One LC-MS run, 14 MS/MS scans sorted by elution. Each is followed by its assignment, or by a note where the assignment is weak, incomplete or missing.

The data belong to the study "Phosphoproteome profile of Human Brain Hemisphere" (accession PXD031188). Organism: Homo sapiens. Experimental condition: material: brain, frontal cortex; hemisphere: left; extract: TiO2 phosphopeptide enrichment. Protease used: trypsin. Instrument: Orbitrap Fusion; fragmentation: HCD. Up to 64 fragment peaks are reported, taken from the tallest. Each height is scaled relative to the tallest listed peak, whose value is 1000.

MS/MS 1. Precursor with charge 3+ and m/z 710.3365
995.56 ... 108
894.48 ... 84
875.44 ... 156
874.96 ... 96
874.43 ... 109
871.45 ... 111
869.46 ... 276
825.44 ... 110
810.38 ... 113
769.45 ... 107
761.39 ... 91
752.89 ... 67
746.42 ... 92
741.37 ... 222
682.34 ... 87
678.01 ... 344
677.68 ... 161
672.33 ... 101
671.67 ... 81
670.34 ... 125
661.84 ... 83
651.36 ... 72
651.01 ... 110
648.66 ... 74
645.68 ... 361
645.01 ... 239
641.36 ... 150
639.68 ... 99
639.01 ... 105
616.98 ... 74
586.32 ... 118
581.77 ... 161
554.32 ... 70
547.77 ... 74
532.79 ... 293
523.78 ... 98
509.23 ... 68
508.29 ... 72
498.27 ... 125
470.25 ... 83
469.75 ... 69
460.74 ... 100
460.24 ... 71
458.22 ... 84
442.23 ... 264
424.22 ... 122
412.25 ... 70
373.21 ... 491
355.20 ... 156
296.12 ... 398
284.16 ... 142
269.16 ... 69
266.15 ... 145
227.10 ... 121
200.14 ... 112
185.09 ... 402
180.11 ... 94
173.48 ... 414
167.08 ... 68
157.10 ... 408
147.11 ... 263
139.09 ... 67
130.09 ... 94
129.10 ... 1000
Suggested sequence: SPVKSRTAVDGFQSES[Phospho]PEK
How sure: 45%
Alternative assignments: SPVKSRTAVDGFQS[Phospho]ESPEK (prob. 30%); SPVKSRT[Phospho]AVDGFQSESPEK (prob. 10%); SPVKS[Phospho]RTAVDGFQSESPEK (prob. 5%)
Peak annotations under the best match: 129.10 is y1-18 | 130.09 is y1-17 | 147.11 is y1 | 157.10 is a2 | 167.08 is b2-18 | 185.09 is b2 | 266.15 is b3-18 | 284.16 is b3 | 355.20 is y3-18 | 373.21 is y3 | 412.25 is b4 | 442.23 is y4-98 | 677.68 is precursor-98^3+ | 678.01 is precursor-98^3+ iso1 | 810.38 is y15-98^2+ | 874.43 is y16-98^2+

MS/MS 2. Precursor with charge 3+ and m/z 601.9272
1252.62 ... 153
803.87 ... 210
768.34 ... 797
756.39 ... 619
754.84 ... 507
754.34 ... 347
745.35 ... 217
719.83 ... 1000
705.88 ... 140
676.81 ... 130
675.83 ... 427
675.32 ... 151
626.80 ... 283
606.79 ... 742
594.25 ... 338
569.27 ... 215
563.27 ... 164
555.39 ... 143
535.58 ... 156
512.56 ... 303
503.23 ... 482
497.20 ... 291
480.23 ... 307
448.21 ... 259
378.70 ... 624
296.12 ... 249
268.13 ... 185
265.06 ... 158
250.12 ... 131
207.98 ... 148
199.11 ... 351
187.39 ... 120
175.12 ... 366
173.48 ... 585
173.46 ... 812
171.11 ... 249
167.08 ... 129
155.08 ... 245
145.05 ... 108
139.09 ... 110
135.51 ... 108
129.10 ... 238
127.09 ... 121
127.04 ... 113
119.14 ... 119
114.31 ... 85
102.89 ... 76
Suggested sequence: TPS[Phospho]PESHRSPAEGSER
How sure: 90%
Peak annotations: 171.11 is a2 | 175.12 is y1 | 199.11 is b2 | 268.13 is b3-98 | 448.21 is y4 | 480.23 is y13^3+ | 563.27 is y10^2+ | 569.27 is precursor-98^3+ | 606.79 is y11^2+ | 719.83 is y13^2+ | 745.35 is y7 | 754.34 is y14-98^2+ | 754.84 is y14-98^2+ iso1

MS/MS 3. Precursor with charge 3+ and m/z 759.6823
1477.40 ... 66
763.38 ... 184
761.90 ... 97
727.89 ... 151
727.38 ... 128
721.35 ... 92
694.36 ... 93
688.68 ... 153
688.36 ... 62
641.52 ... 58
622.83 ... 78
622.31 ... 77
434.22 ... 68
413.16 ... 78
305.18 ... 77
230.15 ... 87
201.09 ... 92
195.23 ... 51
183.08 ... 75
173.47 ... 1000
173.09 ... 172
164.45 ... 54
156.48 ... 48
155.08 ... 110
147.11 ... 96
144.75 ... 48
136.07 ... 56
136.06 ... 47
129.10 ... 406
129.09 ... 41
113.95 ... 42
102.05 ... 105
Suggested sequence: EAETKS[Phospho]PLVS[Phospho]PSKSLEEGTK
How sure: 55%
Alternative assignments: EAETKS[Phospho]PLVSPS[Phospho]KSLEEGTK (prob. 15%); EAET[Phospho]KSPLVS[Phospho]PSKSLEEGTK (prob. 10%); none of these (prob. 20%)
Peak annotations under the best match: 102.05 is a1 | 129.10 is y1-18 | 147.11 is y1 | 173.09 is a2 | 183.08 is b2-18 | 201.09 is b2 | 230.15 is y2-18 | 305.18 is y3 | 413.16 is b4-18 | 434.22 is y4 | 763.38 is y7

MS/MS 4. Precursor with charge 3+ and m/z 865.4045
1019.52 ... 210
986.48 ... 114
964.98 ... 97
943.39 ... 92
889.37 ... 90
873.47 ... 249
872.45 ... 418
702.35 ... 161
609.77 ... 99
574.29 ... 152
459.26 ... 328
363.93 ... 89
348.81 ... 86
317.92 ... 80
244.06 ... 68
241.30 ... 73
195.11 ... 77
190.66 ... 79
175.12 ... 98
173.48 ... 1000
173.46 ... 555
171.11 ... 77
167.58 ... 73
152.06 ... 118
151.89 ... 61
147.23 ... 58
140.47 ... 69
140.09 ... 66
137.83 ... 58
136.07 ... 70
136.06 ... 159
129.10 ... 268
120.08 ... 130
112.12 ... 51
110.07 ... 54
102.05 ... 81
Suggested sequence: MKEPSS[Phospho]PPPAPTSSTFGLQDGNLR
How sure: 45%
Alternative assignments: MKEPS[Phospho]SPPPAPTSSTFGLQDGNLR (prob. 15%); MKEPSSPPPAPTS[Phospho]STFGLQDGNLR (prob. 10%); MKEPSSPPPAPTSS[Phospho]TFGLQDGNLR (prob. 10%); none of these (prob. 20%)
Peak annotations under the best match: 102.05 is imm. E | 120.08 is imm. F | 175.12 is y1 | 459.26 is y4 | 574.29 is y5 | 702.35 is y6 | 872.45 is y8 | 1019.52 is y9

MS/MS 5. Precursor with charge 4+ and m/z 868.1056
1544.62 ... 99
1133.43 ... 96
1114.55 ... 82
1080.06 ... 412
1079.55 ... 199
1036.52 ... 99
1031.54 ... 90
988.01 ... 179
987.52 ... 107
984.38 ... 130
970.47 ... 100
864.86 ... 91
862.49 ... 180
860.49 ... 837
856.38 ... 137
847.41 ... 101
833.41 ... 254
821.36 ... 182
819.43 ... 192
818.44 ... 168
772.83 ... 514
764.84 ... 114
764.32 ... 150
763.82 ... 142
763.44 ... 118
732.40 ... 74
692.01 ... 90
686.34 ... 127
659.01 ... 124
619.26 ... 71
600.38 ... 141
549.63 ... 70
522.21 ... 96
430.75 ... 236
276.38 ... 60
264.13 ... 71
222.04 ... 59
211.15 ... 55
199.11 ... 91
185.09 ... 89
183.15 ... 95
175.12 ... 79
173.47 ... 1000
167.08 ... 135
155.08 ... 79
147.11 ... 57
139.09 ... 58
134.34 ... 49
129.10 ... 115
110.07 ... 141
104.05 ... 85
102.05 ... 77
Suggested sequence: SVRDEVFHTDQDDPSS[Phospho]S[Phospho]DDEGMPYTRPVK
How sure: 40%
Alternative assignments: SVRDEVFHTDQDDPS[Phospho]SS[Phospho]DDEGMPYTRPVK (prob. 25%); SVRDEVFHTDQDDPS[Phospho]S[Phospho]SDDEGMPYTRPVK (prob. 20%); none of these (prob. 15%)
Peak annotations under the best match: 102.05 is imm. E | 104.05 is imm. M | 110.07 is imm. H | 129.10 is y1-18 | 147.11 is y1 | 167.08 is internal-PS-18 | 185.09 is internal-PS | 430.75 is y7^2+ | 600.38 is y5 | 686.34 is b6 | 763.44 is y6 | 763.82 is b13-18^2+ | 764.32 is b13-17^2+ | 772.83 is b13^2+ | 821.36 is b14^2+ | 833.41 is b7 | 856.38 is b15-17^2+ | 860.49 is y7 | 864.86 is b15^2+ | 970.47 is b8 | 1031.54 is y9-17 | 1133.43 is y19-18^2+

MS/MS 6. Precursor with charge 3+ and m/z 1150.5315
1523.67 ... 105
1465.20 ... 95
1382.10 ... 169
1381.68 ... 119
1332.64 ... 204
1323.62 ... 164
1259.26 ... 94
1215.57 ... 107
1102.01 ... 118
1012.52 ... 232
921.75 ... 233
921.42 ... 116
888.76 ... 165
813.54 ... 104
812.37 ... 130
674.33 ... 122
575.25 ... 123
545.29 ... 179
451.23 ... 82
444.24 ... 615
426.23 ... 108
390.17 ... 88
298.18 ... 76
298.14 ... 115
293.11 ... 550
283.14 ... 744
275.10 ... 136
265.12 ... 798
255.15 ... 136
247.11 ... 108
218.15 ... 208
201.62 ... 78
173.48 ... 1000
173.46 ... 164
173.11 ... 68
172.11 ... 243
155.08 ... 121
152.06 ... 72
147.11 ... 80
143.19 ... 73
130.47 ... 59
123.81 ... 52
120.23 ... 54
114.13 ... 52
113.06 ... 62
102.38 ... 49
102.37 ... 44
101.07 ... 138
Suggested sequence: EYIPGQPPLSQSSDSS[Phospho]PTRNSEPAGLETPEAK
How sure: 30%
Alternative assignments: EYIPGQPPLSQSSDSSPTRNS[Phospho]EPAGLETPEAK (prob. 15%); EYIPGQPPLSQSSDS[Phospho]SPTRNSEPAGLETPEAK (prob. 10%); EYIPGQPPLS[Phospho]QSSDSSPTRNSEPAGLETPEAK (prob. 10%); none of these (prob. 35%)
Peak annotations under the best match: 101.07 is imm. Q | 147.11 is y1 | 218.15 is y2 | 265.12 is a2 | 275.10 is b2-18 | 283.14 is internal-PGQ | 293.11 is b2 | 298.14 is internal-EPA | 298.18 is internal-PLS | 426.23 is y4-18 | 444.24 is y4 | 545.29 is y5 | 674.33 is y6 | 1012.52 is y10 | 1332.64 is y26-98^2+

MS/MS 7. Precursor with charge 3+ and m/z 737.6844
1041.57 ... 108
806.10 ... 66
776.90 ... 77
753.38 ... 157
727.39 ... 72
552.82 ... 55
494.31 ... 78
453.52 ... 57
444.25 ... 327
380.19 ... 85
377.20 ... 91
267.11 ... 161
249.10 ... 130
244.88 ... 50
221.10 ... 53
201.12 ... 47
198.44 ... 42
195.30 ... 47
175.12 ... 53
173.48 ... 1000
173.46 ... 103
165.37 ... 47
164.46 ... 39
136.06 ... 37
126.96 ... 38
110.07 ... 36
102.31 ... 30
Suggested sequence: EHLLS[Phospho]PPRS[Phospho]PALPPDPTAR
How sure: 90%
Peak annotations: 110.07 is imm. H | 175.12 is y1 | 249.10 is b2-18 | 267.11 is b2 | 377.20 is y7^2+ | 380.19 is b3 | 444.25 is y4 | 727.39 is y14-98^2+ | 753.38 is y7

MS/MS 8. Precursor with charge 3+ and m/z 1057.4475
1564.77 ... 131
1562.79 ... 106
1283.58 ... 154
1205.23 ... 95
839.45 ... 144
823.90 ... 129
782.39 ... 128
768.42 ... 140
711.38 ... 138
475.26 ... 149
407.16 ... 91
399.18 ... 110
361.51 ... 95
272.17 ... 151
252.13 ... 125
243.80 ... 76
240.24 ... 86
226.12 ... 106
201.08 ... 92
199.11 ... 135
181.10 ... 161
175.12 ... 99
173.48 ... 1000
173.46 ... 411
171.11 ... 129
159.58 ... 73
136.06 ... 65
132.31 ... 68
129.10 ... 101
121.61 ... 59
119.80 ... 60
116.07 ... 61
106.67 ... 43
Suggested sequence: ST[Phospho]PTAEAEEAGIGDT[Phospho]PSLEDEAAGHVTQAR
How sure: 20%
Alternative assignments: S[Phospho]TPTAEAEEAGIGDT[Phospho]PSLEDEAAGHVTQAR (prob. 10%); ST[Phospho]PTAEAEEAGIGDTPS[Phospho]LEDEAAGHVTQAR (prob. 5%); STPT[Phospho]AEAEEAGIGDT[Phospho]PSLEDEAAGHVTQAR (prob. 5%); none of these (prob. 60%)
Peak annotations under the best match: 175.12 is y1 | 399.18 is internal-PTAE | 475.26 is y4 | 711.38 is y6 | 768.42 is y7 | 782.39 is y15-17^2+ | 839.45 is y8 | 1283.58 is y12

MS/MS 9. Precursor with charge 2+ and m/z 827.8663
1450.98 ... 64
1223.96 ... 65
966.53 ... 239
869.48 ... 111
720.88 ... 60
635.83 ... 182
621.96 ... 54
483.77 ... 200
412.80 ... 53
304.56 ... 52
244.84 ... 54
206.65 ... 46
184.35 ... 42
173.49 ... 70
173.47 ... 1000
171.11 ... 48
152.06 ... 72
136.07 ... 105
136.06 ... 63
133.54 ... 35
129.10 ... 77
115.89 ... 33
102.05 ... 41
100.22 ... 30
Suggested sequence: LGSS[Phospho]PS[Phospho]PPGGVSSLPR
How sure: 35%
Alternative assignments: LGS[Phospho]S[Phospho]PSPPGGVSSLPR (prob. 10%); LGS[Phospho]SPS[Phospho]PPGGVSSLPR (prob. 10%); none of these (prob. 45%)
Peak annotations under the best match: 171.11 is b2 | 483.77 is y10^2+ | 869.48 is y9 | 966.53 is y10

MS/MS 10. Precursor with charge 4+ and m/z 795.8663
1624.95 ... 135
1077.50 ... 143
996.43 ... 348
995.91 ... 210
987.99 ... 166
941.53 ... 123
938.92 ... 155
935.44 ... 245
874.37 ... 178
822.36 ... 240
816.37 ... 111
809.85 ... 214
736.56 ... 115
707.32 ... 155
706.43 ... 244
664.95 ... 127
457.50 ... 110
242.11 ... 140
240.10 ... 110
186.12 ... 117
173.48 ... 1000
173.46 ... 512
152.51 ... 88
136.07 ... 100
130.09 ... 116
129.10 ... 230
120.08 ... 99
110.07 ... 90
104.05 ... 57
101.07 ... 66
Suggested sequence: KKSEPSS[Phospho]PDHGSSTIEQDLAALDAEMTQK
How sure: 25%
Alternative assignments: KKS[Phospho]EPSSPDHGSSTIEQDLAALDAEMTQK (prob. 10%); KKSEPS[Phospho]SPDHGSSTIEQDLAALDAEMTQK (prob. 5%); KKSEPSSPDHGSS[Phospho]TIEQDLAALDAEMTQK (prob. 5%); none of these (prob. 55%)
Peak annotations under the best match: 101.07 is imm. Q | 104.05 is imm. M | 110.07 is imm. H | 129.10 is b2^2+ | 130.09 is y1-17 | 707.32 is y6 | 809.85 is b15^2+ | 822.36 is y7 | 874.37 is b16^2+ | 935.44 is y8 | 995.91 is b18^2+ | 1077.50 is y10

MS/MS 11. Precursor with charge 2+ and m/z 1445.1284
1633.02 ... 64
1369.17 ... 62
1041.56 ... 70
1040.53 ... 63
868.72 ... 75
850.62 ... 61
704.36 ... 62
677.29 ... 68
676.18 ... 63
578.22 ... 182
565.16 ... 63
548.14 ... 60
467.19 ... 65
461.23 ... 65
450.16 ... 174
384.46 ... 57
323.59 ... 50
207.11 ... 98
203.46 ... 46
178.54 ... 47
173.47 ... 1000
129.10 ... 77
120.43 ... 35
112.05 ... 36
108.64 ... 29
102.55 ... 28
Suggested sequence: [Gln->pyro-Glu]-QGS[Phospho]PDQVSPVSEMTSTSLYQDKQEGK
How sure: 60%
Alternative assignments: none of these (prob. 40%)
Peak annotations: 129.10 is y1-18 | 450.16 is b5-98 | 461.23 is y4 | 548.14 is b5 | 578.22 is b6-98 | 676.18 is b6 | 677.29 is b7-98 | 704.36 is y6

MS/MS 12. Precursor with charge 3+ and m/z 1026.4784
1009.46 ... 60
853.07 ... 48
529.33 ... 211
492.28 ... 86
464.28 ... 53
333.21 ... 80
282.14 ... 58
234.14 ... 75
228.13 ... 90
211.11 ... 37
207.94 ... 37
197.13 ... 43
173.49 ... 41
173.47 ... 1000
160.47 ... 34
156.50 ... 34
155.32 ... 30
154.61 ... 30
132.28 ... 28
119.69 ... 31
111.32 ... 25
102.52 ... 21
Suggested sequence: VQPPSPLPSSMDSNSS[Phospho]PEEVQFQPVVSK
How sure: 25%
Alternative assignments: VQPPS[Phospho]PLPSSMDSNSSPEEVQFQPVVSK (prob. 20%); VQPPSPLPSSMDSNS[Phospho]SPEEVQFQPVVSK (prob. 5%); none of these (prob. 50%)
Peak annotations under the best match: 211.11 is b2-17 | 228.13 is b2 | 234.14 is y2 | 282.14 is internal-PPS | 333.21 is y3 | 492.28 is internal-PPSPL | 529.33 is y5

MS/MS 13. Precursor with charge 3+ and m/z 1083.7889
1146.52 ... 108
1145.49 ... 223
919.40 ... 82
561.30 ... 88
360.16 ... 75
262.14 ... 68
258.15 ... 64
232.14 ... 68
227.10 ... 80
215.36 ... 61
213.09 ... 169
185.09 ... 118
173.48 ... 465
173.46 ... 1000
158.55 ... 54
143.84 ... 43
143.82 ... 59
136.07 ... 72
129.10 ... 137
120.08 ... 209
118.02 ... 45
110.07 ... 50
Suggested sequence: DPFPDVVHLEEQDSGGSNT[Phospho]PEQDDLSEGR
How sure: 35%
Alternative assignments: DPFPDVVHLEEQDS[Phospho]GGSNTPEQDDLSEGR (prob. 10%); DPFPDVVHLEEQDSGGS[Phospho]NTPEQDDLSEGR (prob. 10%); none of these (prob. 45%)
Peak annotations under the best match: 110.07 is imm. H | 120.08 is imm. F | 185.09 is a2 | 213.09 is b2 | 232.14 is y2 | 360.16 is b3 | 561.30 is y5 | 919.40 is y8 | 1145.49 is y10

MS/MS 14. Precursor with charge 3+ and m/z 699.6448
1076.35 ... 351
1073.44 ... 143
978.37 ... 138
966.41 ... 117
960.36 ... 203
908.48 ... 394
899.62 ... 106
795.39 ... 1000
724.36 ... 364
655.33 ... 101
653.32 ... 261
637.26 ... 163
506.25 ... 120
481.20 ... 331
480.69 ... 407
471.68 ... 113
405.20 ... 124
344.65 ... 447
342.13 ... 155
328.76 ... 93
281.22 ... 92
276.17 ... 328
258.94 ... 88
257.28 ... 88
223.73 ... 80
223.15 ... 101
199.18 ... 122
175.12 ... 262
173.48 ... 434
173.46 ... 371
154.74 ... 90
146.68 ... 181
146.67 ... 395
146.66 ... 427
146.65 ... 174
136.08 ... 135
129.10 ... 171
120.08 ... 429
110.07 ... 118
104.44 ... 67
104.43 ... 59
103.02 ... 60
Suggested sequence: HIDDSS[Phospho]PEDLIAAFTETR
How sure: 70%
Alternative assignments: HIDDS[Phospho]SPEDLIAAFTETR (prob. 30%)
Peak annotations under the best match: 110.07 is imm. H | 120.08 is imm. F | 175.12 is y1 | 223.15 is a2 | 276.17 is y2 | 342.13 is internal-PED | 405.20 is y3 | 481.20 is b4 | 506.25 is y4 | 637.26 is b6-98 | 653.32 is y5 | 724.36 is y6 | 795.39 is y7 | 908.48 is y8 | 978.37 is b9-98 | 1076.35 is b9